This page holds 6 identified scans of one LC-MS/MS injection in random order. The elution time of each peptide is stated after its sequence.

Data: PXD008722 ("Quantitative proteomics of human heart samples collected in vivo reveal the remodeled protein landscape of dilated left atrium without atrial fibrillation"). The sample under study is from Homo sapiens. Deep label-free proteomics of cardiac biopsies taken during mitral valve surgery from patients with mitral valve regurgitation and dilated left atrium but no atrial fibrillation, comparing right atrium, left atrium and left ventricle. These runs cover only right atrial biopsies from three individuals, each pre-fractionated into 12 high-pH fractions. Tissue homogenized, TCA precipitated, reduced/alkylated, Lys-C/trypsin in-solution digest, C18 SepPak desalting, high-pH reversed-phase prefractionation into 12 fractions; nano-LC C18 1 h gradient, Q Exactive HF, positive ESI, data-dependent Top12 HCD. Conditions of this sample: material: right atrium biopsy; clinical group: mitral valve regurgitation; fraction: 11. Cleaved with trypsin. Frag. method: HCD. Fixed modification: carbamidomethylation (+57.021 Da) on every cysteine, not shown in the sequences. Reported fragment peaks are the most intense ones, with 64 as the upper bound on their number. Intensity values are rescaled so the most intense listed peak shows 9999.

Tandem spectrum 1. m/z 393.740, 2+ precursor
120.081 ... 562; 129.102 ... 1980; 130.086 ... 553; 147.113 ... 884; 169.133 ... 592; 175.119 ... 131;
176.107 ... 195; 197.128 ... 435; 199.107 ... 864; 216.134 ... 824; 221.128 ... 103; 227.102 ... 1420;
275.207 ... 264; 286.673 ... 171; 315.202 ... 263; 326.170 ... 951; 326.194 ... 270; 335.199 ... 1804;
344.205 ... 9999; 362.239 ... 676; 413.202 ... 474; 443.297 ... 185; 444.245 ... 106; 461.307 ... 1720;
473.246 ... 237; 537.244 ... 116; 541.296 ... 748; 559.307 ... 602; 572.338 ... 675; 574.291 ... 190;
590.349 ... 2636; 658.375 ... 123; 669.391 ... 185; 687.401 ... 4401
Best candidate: VPEVSKK, probability 0.99
Ion assignments: 147.113 = y1 | 275.207 = y2 | 362.239 = y3 | 461.307 = y4 | 590.349 = y5 | 687.401 = y6 | 344.205 = y6(2+) | 197.128 = b2 | 326.170 = b3 | 129.102 = y1-H2O | 130.086 = y1-NH3 | 443.297 = y4-H2O | 572.338 = y5-H2O | 286.673 = y5-H2O(2+) | 669.391 = y6-H2O | 335.199 = y6-H2O(2+) | 169.133 = a2 | 199.107 = int. PE-CO | 216.134 = int. SK | 227.102 = int. PE | 315.202 = int. VSK | 413.202 = int. PEVS | 444.245 = int. EVSK | 541.296 = int. PEVSK
RT: 6.4 min

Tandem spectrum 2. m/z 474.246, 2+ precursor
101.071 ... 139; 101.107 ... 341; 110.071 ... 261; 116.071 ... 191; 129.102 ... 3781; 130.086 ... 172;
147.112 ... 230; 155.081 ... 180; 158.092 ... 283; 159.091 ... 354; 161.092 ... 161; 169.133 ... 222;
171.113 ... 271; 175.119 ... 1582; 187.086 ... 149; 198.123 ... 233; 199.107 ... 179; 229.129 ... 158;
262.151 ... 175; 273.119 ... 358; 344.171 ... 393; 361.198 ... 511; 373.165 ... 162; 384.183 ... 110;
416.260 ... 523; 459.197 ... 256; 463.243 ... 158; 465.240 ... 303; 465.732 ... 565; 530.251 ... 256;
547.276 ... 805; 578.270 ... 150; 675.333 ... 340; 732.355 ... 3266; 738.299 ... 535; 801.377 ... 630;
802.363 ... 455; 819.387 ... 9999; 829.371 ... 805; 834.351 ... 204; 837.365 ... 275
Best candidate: KSGQWWR, probability 0.99
Ion assignments: 175.119 = y1 | 361.198 = y2 | 547.276 = y3 | 675.333 = y4 | 732.355 = y5 | 819.387 = y6 | 158.092 = y1-NH3 | 344.171 = y2-NH3 | 530.251 = y3-NH3 | 801.377 = y6-H2O | 802.363 = y6-NH3 | 198.123 = b2-H2O | 199.107 = b2-NH3 | 384.183 = b4-NH3 | 101.107 = a1 | 465.240 = precursor-H2O(2+) | 465.732 = precursor-NH3(2+) | 273.119 = int. SGQ | 373.165 = int. WW | 459.197 = int. SGQW | 101.071 = immonium Q | 159.091 = immonium W
RT: 16.9 min

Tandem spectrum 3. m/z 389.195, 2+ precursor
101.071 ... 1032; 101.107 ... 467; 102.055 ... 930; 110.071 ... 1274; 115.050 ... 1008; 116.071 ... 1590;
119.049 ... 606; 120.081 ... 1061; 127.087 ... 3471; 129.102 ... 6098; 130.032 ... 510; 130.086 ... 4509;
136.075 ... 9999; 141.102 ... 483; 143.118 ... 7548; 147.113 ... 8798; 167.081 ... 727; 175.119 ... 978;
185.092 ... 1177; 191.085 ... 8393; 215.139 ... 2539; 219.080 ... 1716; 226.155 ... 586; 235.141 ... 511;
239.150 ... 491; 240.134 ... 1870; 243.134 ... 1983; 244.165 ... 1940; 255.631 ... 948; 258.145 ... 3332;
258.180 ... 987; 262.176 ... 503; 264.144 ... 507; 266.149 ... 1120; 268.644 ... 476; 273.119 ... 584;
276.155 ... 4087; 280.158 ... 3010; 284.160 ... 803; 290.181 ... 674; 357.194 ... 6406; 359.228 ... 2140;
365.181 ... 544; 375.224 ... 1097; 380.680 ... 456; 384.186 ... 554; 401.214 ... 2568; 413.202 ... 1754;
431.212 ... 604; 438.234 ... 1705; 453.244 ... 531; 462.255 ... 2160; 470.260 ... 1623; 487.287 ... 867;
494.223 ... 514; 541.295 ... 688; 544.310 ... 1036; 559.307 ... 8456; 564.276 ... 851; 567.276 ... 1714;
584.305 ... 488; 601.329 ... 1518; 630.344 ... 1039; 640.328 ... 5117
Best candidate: M[+15.9949]APSVEK, probability 0.99
Ion assignments: 147.113 = y1 | 276.155 = y2 | 375.224 = y3 | 462.255 = y4 | 559.307 = y5 | 280.158 = y5(2+) | 630.344 = y6 | 219.080 = b2 | 129.102 = y1-H2O | 130.086 = y1-NH3 | 258.145 = y2-H2O | 541.295 = y5-H2O | 438.234 = b5-CH4SO | 567.276 = b6-CH4SO | 191.085 = a2 | 357.194 = precursor-CH4SO(2+) | 380.680 = precursor-NH3(2+) | 266.149 = int. PSV-H2O | 284.160 = int. PSV | 413.202 = int. PSVE | 101.107 = immonium K | 102.055 = immonium E
RT: 7.8 min

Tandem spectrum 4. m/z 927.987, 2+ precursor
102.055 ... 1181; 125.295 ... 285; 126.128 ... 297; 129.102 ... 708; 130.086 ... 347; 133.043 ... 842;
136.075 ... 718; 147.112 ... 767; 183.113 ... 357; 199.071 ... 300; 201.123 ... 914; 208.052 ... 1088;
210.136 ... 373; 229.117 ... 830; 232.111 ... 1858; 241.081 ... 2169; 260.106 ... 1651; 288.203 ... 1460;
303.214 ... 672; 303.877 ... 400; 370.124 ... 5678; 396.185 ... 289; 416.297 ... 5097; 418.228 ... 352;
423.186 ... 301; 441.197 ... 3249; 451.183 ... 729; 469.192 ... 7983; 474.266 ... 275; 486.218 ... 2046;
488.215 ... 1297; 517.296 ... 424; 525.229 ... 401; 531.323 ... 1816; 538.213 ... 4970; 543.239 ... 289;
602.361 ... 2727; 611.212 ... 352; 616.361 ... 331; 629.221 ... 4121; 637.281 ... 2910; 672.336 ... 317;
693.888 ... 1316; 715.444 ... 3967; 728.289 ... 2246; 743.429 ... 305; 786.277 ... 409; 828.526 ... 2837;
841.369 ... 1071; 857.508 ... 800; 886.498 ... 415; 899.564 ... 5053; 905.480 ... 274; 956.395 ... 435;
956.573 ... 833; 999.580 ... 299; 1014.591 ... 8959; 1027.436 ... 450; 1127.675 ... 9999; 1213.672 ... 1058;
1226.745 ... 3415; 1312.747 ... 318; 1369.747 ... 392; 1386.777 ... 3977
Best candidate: [-17.0265]-QEEVCVIDALLADIRK, probability 0.99
Ion assignments: 147.112 = y1 | 303.214 = y2 | 416.297 = y3 | 531.323 = y4 | 602.361 = y5 | 715.444 = y6 | 828.526 = y7 | 899.564 = y8 | 1014.591 = y9 | 1127.675 = y10 | 1226.745 = y11 | 1386.777 = y12 | 693.888 = y12(2+) | 743.429 = y13(2+) | 241.081 = b2 | 370.124 = b3 | 469.192 = b4 | 629.221 = b5 | 728.289 = b6 | 841.369 = b7 | 956.395 = b8 | 1027.436 = b9 | 129.102 = y1-H2O | 130.086 = y1-NH3 | 1369.747 = y12-NH3 | 451.183 = b4-H2O | 611.212 = b5-H2O | 441.197 = a4 | 201.123 = int. EV-CO | 229.117 = int. EV | 232.111 = int. VC-CO | 260.106 = int. VC | 488.215 = int. EVCV | 102.055 = immonium E | 133.043 = immonium C(cam)
RT: 58.8 min

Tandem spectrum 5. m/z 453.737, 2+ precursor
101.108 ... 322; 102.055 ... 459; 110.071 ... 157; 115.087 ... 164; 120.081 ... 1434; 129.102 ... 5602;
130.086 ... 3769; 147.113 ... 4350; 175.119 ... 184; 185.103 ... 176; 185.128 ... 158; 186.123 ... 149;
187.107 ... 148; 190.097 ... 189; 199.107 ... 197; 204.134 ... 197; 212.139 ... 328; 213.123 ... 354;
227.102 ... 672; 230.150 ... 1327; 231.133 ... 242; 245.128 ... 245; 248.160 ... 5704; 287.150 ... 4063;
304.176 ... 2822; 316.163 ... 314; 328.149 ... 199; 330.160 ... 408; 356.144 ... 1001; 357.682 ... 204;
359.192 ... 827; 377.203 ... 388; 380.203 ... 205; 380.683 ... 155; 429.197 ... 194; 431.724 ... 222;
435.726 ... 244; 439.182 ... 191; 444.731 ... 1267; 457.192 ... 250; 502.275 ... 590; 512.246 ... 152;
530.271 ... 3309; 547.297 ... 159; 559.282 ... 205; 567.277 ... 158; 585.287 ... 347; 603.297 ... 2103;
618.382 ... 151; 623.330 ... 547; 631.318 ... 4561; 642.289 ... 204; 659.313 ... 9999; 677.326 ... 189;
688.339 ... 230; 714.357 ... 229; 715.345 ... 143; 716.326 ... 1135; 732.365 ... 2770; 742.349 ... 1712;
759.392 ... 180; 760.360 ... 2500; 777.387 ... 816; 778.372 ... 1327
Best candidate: FRPEETK, probability 0.99
Ion assignments: 147.113 = y1 | 248.160 = y2 | 377.203 = y3 | 603.297 = y5 | 759.392 = y6 | 380.203 = y6(2+) | 304.176 = b2 | 530.271 = b4 | 659.313 = b5 | 330.160 = b5(2+) | 760.360 = b6 | 380.683 = b6(2+) | 129.102 = y1-H2O | 130.086 = y1-NH3 | 230.150 = y2-H2O | 231.133 = y2-NH3 | 359.192 = y3-H2O | 585.287 = y5-H2O | 287.150 = b2-NH3 | 642.289 = b5-NH3 | 742.349 = b6-H2O | 502.275 = a4 | 631.318 = a5 | 732.365 = a6 | 444.731 = precursor-H2O(2+) | 199.107 = int. PE-CO | 227.102 = int. PE | 356.144 = int. PEE | 457.192 = int. PEET | 512.246 = int. RPEE | 101.108 = immonium K | 102.055 = immonium E | 120.081 = immonium F
RT: 8.6 min

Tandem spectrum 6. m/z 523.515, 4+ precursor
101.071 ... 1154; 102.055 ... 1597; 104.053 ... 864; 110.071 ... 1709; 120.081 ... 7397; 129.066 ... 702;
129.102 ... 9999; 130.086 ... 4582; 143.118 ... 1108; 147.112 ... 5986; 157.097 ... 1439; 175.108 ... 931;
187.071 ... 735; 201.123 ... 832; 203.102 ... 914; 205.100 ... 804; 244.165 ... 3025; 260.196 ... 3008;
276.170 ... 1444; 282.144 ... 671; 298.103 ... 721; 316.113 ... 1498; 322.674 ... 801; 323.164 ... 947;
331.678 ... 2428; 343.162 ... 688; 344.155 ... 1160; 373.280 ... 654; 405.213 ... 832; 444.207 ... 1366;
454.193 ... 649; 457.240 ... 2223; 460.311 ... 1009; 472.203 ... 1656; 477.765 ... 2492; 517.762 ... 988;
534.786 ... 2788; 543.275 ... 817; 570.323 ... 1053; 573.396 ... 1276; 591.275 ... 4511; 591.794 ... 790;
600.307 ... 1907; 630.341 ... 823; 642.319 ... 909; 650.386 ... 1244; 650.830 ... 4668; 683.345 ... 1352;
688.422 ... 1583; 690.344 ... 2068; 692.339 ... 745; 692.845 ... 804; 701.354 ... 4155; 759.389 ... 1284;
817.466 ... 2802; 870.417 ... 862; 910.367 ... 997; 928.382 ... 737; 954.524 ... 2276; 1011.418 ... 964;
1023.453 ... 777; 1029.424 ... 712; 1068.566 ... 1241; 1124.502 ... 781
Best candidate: FKEGEVTTMNHEDLSLLK, probability 0.99
Ion assignments: 147.112 = y1 | 260.196 = y2 | 373.280 = y3 | 460.311 = y4 | 573.396 = y5 | 688.422 = y6 | 817.466 = y7 | 954.524 = y8 | 477.765 = y8(2+) | 1068.566 = y9 | 534.786 = y9(2+) | 600.307 = y10(2+) | 650.830 = y11(2+) | 701.354 = y12(2+) | 276.170 = b2 | 405.213 = b3 | 591.275 = b5 | 690.344 = b6 | 129.102 = y1-H2O | 130.086 = y1-NH3 | 591.794 = y10-NH3(2+) | 642.319 = y11-NH3(2+) | 692.845 = y12-NH3(2+) | 175.108 = int. TT-CO | 187.071 = int. EG | 201.123 = int. VT | 203.102 = int. TT | 298.103 = int. EGE-H2O | 316.113 = int. EGE | 444.207 = int. KEGE | 102.055 = immonium E | 104.053 = immonium M | 110.071 = immonium H | 120.081 = immonium F
RT: 39.4 min